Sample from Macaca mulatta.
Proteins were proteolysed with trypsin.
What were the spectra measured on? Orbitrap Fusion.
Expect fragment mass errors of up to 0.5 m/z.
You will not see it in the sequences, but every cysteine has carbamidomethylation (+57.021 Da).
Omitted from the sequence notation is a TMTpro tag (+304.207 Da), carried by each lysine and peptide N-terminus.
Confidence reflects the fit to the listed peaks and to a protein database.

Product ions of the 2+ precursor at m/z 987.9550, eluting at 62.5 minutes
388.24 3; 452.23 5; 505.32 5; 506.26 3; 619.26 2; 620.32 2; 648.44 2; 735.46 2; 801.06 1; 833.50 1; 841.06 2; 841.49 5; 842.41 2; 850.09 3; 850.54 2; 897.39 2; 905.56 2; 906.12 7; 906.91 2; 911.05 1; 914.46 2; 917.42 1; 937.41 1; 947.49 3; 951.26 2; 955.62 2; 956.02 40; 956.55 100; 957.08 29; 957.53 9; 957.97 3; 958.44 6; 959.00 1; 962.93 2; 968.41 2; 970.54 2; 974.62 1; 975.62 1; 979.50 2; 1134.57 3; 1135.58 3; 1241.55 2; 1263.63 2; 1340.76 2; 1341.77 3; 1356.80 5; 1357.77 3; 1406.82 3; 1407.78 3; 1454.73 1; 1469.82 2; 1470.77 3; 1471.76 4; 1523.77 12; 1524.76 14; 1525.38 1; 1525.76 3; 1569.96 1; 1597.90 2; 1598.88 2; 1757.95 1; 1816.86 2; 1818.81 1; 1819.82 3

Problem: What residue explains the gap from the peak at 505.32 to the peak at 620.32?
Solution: The gap comes to 115.00. The residue that fits is aspartate (D), residue mass 115.03.

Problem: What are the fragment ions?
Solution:
mz,ion
388.24,y3-18
452.23,b1
505.32,y4
620.32,y5
841.49,b4
842.41,b4 iso1
956.55,y9-18
1134.57,y10
1135.58,y10 iso1
1470.77,b10
1523.77,y13
1524.76,y13 iso1

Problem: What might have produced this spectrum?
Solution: M[Oxidation]PYECGPSLDVCAR (confidence 99%)

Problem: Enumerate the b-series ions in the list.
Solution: b1, b4 and b10.

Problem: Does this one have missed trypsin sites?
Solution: Zero.